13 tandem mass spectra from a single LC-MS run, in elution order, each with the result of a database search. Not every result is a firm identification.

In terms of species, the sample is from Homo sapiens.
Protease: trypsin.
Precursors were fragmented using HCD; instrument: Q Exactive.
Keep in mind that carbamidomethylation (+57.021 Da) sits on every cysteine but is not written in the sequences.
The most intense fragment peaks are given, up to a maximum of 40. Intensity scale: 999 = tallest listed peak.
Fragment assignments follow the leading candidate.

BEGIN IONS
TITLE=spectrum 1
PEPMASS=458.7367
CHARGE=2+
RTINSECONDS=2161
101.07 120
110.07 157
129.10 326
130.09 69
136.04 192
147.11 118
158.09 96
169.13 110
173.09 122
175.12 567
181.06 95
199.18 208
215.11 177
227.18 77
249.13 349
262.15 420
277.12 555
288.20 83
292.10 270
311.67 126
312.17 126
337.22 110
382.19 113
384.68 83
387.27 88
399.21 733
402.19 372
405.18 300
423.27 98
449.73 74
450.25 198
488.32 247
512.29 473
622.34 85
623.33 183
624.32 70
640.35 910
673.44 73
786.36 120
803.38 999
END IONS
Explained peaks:
* 101.07 = immonium Q
* 110.07 = immonium H
* 158.09 = y1-NH3
* 175.12 = y1
* 249.13 = a2
* 262.15 = y2
* 277.12 = b2
* 292.10 = int M[Dioxidation]Q
* 311.67 = y5-H2O^2
* 312.17 = y5-NH3^2
* 382.19 = y3-NH3
* 399.21 = y3
* 402.19 = y6^2
* 405.18 = b3
* 449.73 = prec-H2O^2
* 512.29 = y4
* 622.34 = y5-H2O
* 623.33 = y5-NH3
* 640.35 = y5
* 786.36 = y6-NH3
* 803.38 = y6
Putative IDs: {"IM[Dioxidation]QIHSR": "90%"}
Bonds covered: 6 of 6
Species: Homo sapiens

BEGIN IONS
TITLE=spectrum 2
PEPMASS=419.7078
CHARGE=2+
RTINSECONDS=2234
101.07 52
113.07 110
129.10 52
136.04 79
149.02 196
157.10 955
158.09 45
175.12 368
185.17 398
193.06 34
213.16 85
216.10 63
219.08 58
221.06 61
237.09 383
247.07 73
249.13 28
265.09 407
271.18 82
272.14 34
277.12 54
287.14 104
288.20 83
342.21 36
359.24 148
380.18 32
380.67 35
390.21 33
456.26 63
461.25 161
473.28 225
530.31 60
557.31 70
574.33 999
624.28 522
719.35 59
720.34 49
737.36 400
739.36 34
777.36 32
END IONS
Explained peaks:
* 158.09 = y1-NH3
* 175.12 = y1
* 216.10 = int TN
* 237.09 = a2
* 247.07 = b2-H2O
* 265.09 = b2
* 271.18 = y2-NH3
* 287.14 = int TNA
* 288.20 = y2
* 342.21 = y3-NH3
* 359.24 = y3
* 456.26 = y4-NH3
* 473.28 = y4
* 557.31 = y5-NH3
* 574.33 = y5
* 719.35 = y6-H2O
* 737.36 = y6
Putative IDs: {"TM[Dioxidation]TNALR": "90%"}
Bonds covered: 6 of 6
Species: Homo sapiens

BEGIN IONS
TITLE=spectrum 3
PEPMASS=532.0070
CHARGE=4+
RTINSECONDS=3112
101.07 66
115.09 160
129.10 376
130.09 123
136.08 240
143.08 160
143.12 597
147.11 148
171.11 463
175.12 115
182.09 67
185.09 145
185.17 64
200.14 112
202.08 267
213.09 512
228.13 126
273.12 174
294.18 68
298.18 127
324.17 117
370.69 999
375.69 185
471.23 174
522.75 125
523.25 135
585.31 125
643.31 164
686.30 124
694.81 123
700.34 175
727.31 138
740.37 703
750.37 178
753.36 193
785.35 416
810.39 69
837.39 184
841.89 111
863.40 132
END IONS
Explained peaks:
* 101.07 = immonium Q
* 129.10 = y1-H2O
* 130.09 = y1-NH3
* 143.12 = a2
* 147.11 = y1
* 171.11 = b2
* 273.12 = int ASN
* 294.18 = y2
* 585.31 = y4
* 700.34 = y5
* 727.31 = y11-NH3^2
* 753.36 = y12-CH4SO^2
* 785.35 = y12^2
* 837.39 = y6
Putative IDs: {"VAASNIVQM[Oxidation]KDDHDKM[Dioxidation]FK": "40%"}

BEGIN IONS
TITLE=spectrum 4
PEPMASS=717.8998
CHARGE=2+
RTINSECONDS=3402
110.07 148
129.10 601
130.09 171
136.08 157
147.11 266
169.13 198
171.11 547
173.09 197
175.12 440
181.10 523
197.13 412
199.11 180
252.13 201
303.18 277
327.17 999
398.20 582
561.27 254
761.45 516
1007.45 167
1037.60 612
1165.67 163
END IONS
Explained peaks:
* 129.10 = y1-H2O
* 130.09 = y1-NH3
* 136.08 = immonium Y
* 147.11 = y1
* 171.11 = a2
* 173.09 = int TA
* 181.10 = b2-H2O
* 199.11 = b2
* 252.13 = b3-H2O
* 327.17 = b4
* 398.20 = b5
* 561.27 = b6
* 761.45 = y7
* 1037.60 = y9
* 1165.67 = y11
Putative IDs: {"[Delta:H(2)C(2)]-ATAGAYIASQTVKK": "90%"}
Bonds covered: 7 of 13
Species: Homo sapiens

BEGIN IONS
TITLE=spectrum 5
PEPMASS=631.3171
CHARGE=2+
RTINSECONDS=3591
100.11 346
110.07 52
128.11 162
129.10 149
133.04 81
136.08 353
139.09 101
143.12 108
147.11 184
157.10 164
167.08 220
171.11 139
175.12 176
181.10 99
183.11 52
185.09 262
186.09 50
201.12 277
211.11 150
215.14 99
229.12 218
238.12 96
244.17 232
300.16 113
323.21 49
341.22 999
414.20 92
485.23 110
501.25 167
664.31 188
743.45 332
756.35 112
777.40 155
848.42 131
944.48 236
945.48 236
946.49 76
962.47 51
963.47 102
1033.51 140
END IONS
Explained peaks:
* 129.10 = y1-H2O
* 133.04 = immonium C(cam)
* 136.08 = immonium Y
* 147.11 = y1
* 186.09 = int AN
* 201.12 = a2
* 211.11 = b2-H2O
* 229.12 = b2
* 244.17 = y2
* 300.16 = b3
* 323.21 = y3-H2O
* 341.22 = y3
* 414.20 = b4
* 485.23 = b5
* 501.25 = y4
* 664.31 = y5
* 777.40 = y6
* 962.47 = y8
* 1033.51 = y9
Putative IDs: {"[Delta:H(2)C(2)]-TTANAIYCPPK": "85%"}
Bonds covered: 9 of 10
Species: Homo sapiens

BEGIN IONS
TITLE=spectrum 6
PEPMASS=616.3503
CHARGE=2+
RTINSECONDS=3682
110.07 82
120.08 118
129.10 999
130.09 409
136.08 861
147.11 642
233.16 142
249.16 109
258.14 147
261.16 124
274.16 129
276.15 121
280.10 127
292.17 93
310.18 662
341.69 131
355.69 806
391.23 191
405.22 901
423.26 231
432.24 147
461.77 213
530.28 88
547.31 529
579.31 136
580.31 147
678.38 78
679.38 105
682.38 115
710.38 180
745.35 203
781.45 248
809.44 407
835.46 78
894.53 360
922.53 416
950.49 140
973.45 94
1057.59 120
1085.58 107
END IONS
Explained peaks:
* 110.07 = immonium H
* 129.10 = y1-H2O
* 130.09 = y1-NH3
* 136.08 = immonium Y
* 147.11 = y1
* 274.16 = b4^2
* 292.17 = y2-H2O
* 310.18 = y2
* 355.69 = b5^2
* 405.22 = b6^2
* 423.26 = y3
* 461.77 = b7^2
* 530.28 = b4-NH3
* 547.31 = b4
* 682.38 = a5
* 710.38 = b5
* 781.45 = a6
* 809.44 = b6
* 894.53 = a7
* 922.53 = b7
Putative IDs: {"[Delta:H(2)C(2)]-RLNHYVLYK": "60%"}

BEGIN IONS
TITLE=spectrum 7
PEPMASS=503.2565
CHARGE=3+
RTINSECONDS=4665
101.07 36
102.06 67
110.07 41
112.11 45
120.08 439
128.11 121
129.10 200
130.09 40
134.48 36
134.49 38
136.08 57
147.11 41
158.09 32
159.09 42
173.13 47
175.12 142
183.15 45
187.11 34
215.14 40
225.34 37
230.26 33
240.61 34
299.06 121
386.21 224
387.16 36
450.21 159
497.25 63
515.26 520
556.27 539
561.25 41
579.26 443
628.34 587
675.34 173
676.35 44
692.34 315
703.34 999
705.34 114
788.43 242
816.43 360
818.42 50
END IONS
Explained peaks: nothing assigned
Putative IDs: not identified

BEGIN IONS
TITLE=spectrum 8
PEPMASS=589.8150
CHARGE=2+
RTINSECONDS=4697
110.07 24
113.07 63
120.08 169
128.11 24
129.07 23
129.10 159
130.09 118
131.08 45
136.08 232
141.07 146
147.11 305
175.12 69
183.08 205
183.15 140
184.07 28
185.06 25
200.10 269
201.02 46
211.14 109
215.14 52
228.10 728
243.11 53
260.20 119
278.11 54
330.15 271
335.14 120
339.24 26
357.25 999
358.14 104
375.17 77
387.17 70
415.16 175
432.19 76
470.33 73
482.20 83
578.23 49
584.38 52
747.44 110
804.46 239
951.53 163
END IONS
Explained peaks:
* 120.08 = immonium F
* 129.10 = y1-H2O
* 130.09 = y1-NH3
* 136.08 = immonium Y
* 147.11 = y1
* 183.15 = int IP-CO
* 200.10 = a2
* 211.14 = int IP
* 228.10 = b2
* 260.20 = y2
* 278.11 = int YN
* 335.14 = int GYN
* 339.24 = y3-H2O
* 357.25 = y3
* 358.14 = b3-NH3
* 375.17 = b3
* 415.16 = b4-NH3
* 432.19 = b4
* 470.33 = y4
* 482.20 = int NFGY
* 584.38 = y5
* 747.44 = y6
* 804.46 = y7
* 951.53 = y8
Putative IDs: {"[Delta:H(2)C(2)]-SNFGYNIPLK": "80%"}

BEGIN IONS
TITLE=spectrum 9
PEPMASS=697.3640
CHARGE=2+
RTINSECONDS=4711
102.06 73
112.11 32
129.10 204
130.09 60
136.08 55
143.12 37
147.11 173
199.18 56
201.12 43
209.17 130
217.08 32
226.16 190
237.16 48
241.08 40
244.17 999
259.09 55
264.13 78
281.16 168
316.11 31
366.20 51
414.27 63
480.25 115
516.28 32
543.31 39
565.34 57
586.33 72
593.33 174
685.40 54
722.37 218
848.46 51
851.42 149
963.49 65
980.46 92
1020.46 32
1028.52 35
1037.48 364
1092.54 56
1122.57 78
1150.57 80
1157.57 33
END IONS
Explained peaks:
* 102.06 = immonium E
* 129.10 = y1-H2O
* 130.09 = y1-NH3
* 147.11 = y1
* 209.17 = a2
* 226.16 = y2-H2O
* 237.16 = b2
* 241.08 = int EE-H2O
* 244.17 = y2
* 259.09 = int EE
* 316.11 = int EEG
* 366.20 = b3
* 414.27 = y4
* 480.25 = b4
* 543.31 = y5
* 565.34 = a5
* 593.33 = b5
* 722.37 = b6
* 851.42 = b7
* 980.46 = b8
* 1020.46 = b9-NH3
* 1028.52 = y9
* 1037.48 = b9
* 1122.57 = a10
* 1150.57 = b10
* 1157.57 = y10
Putative IDs: {"[Delta:H(2)C(2)]-PLENLEEEGLPK": "90%"}
Bonds covered: 10 of 11
Species: Homo sapiens

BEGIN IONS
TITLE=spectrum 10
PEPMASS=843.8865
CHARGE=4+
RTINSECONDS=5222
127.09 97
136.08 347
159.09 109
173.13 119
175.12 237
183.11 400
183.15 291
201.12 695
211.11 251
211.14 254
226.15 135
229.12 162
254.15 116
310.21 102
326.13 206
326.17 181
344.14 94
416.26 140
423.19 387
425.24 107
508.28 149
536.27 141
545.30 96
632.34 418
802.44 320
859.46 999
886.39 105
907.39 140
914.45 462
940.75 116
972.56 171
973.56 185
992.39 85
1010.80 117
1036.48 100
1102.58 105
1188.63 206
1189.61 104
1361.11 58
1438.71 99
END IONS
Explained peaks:
* 136.08 = immonium Y
* 175.12 = y1
* 183.15 = int PL-CO
* 201.12 = a2
* 211.11 = b2-H2O
* 211.14 = int PL
* 229.12 = b2
* 310.21 = int PLV
* 326.13 = b3-H2O
* 326.17 = int DPL
* 344.14 = b3
* 416.26 = y3
* 423.19 = b4-H2O
* 425.24 = int VDPL
* 536.27 = b5-H2O
* 545.30 = y4
* 632.34 = y5
* 802.44 = y7
* 859.46 = y8
* 907.39 = y24^3
* 972.56 = y9
* 973.56 = y9 isotope
* 1036.48 = y19^2
* 1188.63 = y11
* 1438.71 = y13
Putative IDs: {"EVDPLVYNM[Oxidation]SHEDPGNVSYSEIGGLSEQIR + a sodium ion in place of a proton (+21.982 Da) (site open)": "30%", "EVDPLVYNMSHEDP[Oxidation]GNVSYSEIGGLSEQIR + a sodium ion in place of a proton (+21.982 Da) (site open)": "10%"}

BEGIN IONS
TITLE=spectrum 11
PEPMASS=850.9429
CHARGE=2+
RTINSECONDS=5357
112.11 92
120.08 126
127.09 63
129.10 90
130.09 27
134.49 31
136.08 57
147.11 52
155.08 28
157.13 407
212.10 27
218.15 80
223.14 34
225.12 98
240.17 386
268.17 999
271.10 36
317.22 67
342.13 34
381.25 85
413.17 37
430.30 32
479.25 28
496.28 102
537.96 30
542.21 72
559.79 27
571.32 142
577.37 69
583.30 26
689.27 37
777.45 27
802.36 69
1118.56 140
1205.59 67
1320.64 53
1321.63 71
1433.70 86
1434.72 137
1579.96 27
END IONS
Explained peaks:
* 112.11 = a1
* 120.08 = immonium F
* 129.10 = y1-H2O
* 130.09 = y1-NH3
* 147.11 = y1
* 218.15 = y2
* 240.17 = a2
* 268.17 = b2
* 317.22 = y3
* 342.13 = int PED
* 381.25 = b3
* 413.17 = int PEDA
* 430.30 = y4
* 479.25 = b4-NH3
* 496.28 = b4
* 542.21 = int PEDAE
* 559.79 = y10^2
* 577.37 = y5
* 583.30 = b5
* 777.45 = y7
* 1118.56 = y10
* 1205.59 = y11
* 1320.64 = y12
* 1433.70 = y13
Putative IDs: {"[Delta:H(2)C(2)]-LQLDSPEDAEFIVAK": "85%"}
Bonds covered: 10 of 14
Species: Homo sapiens

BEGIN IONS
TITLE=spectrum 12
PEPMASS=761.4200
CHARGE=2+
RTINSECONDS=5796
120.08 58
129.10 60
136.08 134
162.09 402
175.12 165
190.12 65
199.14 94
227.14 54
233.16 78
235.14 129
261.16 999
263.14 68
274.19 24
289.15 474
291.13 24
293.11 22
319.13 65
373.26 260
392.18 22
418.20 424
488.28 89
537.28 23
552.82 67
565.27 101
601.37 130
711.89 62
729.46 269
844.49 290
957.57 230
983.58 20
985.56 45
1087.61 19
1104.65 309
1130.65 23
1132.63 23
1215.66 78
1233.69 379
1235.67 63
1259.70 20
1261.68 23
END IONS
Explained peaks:
* 120.08 = immonium F
* 136.08 = immonium Y
* 175.12 = y1
* 199.14 = int VV
* 261.16 = a2
* 274.19 = y2
* 289.15 = b2
* 293.11 = int YE
* 373.26 = y3
* 418.20 = b3
* 488.28 = y4
* 552.82 = y9^2
* 565.27 = b4
* 601.37 = y5
* 729.46 = y6
* 844.49 = y7
* 957.57 = y8
* 1087.61 = y9-NH3
* 1104.65 = y9
* 1215.66 = y10-H2O
* 1233.69 = y10
Putative IDs: {"[Delta:H(2)C(2)]-VYEFLDKLDVVR": "40%"}

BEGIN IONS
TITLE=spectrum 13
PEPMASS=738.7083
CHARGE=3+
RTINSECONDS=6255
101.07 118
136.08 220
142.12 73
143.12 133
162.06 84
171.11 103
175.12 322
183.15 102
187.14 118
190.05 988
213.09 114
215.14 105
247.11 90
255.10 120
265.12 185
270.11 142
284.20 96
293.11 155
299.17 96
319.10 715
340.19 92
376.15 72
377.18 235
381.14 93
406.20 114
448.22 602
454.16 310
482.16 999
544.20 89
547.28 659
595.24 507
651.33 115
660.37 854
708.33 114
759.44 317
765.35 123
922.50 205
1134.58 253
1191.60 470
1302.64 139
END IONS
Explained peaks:
* 101.07 = immonium Q
* 175.12 = y1
Putative IDs: {"ALRPAQSCRSGPRGWTPCR via the M+1 peak": "35%"}